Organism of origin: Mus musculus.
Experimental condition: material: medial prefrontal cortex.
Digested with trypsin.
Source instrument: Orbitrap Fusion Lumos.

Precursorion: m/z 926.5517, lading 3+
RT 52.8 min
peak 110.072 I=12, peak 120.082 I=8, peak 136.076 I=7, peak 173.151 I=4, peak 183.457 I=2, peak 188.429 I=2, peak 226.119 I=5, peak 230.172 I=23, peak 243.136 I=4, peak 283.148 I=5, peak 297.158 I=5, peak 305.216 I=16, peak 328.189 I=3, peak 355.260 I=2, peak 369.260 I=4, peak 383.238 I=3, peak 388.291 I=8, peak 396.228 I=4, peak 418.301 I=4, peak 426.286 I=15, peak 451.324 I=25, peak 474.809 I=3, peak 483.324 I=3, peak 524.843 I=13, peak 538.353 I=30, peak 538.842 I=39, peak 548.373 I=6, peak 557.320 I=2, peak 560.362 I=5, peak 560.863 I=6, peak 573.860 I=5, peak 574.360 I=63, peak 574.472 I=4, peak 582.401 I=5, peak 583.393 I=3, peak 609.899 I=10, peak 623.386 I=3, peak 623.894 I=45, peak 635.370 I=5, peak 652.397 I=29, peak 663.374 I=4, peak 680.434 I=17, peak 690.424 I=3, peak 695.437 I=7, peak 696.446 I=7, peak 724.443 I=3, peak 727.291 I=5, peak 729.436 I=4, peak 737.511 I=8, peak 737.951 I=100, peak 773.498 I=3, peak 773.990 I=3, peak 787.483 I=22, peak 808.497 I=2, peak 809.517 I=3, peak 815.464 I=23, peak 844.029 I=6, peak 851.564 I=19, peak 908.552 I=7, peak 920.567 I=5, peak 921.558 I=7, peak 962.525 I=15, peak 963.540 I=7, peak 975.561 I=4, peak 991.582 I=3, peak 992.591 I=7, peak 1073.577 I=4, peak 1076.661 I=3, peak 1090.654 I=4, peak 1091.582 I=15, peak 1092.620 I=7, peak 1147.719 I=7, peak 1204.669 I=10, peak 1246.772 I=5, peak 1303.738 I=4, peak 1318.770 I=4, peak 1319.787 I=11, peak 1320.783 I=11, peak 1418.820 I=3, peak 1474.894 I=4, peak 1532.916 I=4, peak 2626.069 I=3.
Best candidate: (tmtpro)-K(tmtpro)NPQAVLDVLEFYNSK(tmtpro) - fairly high, 90%
Elemental formula: C109[13C]21H208N24[15N]6O35; Bond coverage: 15 of 15; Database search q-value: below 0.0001; Precursor neutral mass: 2776.633 Da; Stretches of unproven order: none
Annotated peaks: 120.082 [immonium F] | 136.076 [immonium Y] | 226.119 [internal-PQ] | 243.136 [internal-LE] | 297.158 [internal-PQA] | 305.216 [tag ion] | 328.189 [internal-VLD] | 369.260 [b1++] | 396.228 [internal-PQAV] | 426.286 [b2++] | 451.324 [y1] | 474.809 [b3++] | 538.353 [y2] | 538.842 [b4++] | 574.360 [b5++] | 623.894 [b6++] | 635.370 [y3-NH3] | 652.397 [y3] | 680.434 [b7++] | 729.436 [b8-NH3++] | 737.511 [b1] | 737.951 [b8++] | 787.483 [b9++] | 815.464 [y4] | 844.029 [b10++] | 851.564 [b2] | 908.552 [b11++] | 962.525 [y5] | 1073.577 [y6-H2O] | 1076.661 [b4] | 1091.582 [y6] | 1147.719 [b5] | 1204.669 [y7] | 1246.772 [b6] | 1303.738 [y8] | 1474.894 [b8]